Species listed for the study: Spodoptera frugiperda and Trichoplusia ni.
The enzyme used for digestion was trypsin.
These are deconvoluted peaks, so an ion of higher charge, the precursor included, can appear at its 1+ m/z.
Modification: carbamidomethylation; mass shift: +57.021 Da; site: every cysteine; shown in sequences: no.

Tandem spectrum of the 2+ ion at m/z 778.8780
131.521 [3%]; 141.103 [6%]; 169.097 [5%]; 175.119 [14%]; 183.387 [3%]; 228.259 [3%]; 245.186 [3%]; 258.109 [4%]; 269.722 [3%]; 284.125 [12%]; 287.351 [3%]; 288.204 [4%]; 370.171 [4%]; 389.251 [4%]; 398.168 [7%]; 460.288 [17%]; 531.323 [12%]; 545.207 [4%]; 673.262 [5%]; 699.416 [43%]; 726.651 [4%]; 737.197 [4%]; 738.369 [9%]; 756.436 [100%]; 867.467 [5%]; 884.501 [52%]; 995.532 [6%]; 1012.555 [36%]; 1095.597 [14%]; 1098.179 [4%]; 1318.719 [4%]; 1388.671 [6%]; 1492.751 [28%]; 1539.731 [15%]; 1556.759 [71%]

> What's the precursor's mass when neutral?
That works out to 1555.741 Da: (m/z − 1.00728) × 2.

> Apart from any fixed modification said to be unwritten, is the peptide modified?
Yes, oxidation on M5.

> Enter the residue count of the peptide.
Peptide length = 15 residues.

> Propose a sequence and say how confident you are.
PADNM[Oxidation]QQGPAAATLR
Posterior probability: 99%

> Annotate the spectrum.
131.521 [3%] unknown; 141.103 [6%] a2; 169.097 [5%] b2; 175.119 [14%] y1; 183.387 [3%] unknown; 228.259 [3%] unknown; 245.186 [3%] unknown; 258.109 [4%] unknown; 269.722 [3%] unknown; 284.125 [12%] b3; 287.351 [3%] unknown; 288.204 [4%] y2; 370.171 [4%] a4; 389.251 [4%] y3; 398.168 [7%] b4; 460.288 [17%] y4; 531.323 [12%] y5; 545.207 [4%] b5; 673.262 [5%] b6; 699.416 [43%] y7; 726.651 [4%] unknown; 737.197 [4%] unknown; 738.369 [9%] unknown; 756.436 [100%] y8; 867.467 [5%] y9-NH3; 884.501 [52%] y9; 995.532 [6%] y10-NH3; 1012.555 [36%] y10; 1095.597 [14%] y11-CH4SO; 1098.179 [4%] unknown; 1318.719 [4%] unknown; 1388.671 [6%] y13; 1492.751 [28%] unknown; 1539.731 [15%] unknown; 1556.759 [71%] precursor

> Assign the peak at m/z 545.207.
m/z 545.207: b5, the first 5 residues (PADNM), charge 1+.